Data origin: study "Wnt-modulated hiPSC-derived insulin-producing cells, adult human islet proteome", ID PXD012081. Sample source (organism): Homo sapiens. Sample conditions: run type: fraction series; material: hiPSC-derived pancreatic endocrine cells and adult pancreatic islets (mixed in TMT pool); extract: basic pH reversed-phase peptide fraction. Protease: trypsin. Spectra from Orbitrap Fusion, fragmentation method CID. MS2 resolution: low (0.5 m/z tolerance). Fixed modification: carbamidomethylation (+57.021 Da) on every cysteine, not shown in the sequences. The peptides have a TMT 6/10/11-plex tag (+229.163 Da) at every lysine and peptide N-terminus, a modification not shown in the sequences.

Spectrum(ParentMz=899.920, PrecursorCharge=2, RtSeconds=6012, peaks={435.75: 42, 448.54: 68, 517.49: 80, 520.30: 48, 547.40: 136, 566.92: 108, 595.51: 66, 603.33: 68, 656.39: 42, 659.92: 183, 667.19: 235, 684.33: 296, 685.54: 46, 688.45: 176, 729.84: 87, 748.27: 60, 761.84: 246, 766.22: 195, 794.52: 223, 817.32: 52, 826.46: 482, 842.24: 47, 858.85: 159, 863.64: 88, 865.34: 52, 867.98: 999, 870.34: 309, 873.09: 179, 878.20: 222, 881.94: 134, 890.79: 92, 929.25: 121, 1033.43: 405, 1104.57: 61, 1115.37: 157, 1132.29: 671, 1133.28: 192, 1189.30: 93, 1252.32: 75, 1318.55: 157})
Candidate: AFVHWYVGEGM[Oxidation]EE - confident, 99%
Mods: oxidation on M11; Molecular formula: C80[13C]4H116N17[15N]O24S; Monoisotopic mass: 1797.8235 Da; Intensity explained: 51%; Bonds covered: 9 of 12; Specificity: one end was not made by the enzyme; Order taken from the database: A1-V3, G8-E9
Labelled peaks:
* 547.40 = b3+
* 566.92 = b7++
* 656.39 = a4+
* 659.92 = b9++
* 667.19 = y6+
* 684.33 = b4+
* 688.45 = b10++
* 748.27 = y7-H2O+
* 761.84 = b11++
* 766.22 = y7+
* 817.32 = b12-H2O++
* 826.46 = b12++
* 842.24 = a5+
* 870.34 = b5+
* 890.79 = prec-H2O++
* 929.25 = y8+
* 1033.43 = b6+
* 1104.57 = a7+
* 1115.37 = y9+
* 1252.32 = y10+
* 1318.55 = b9+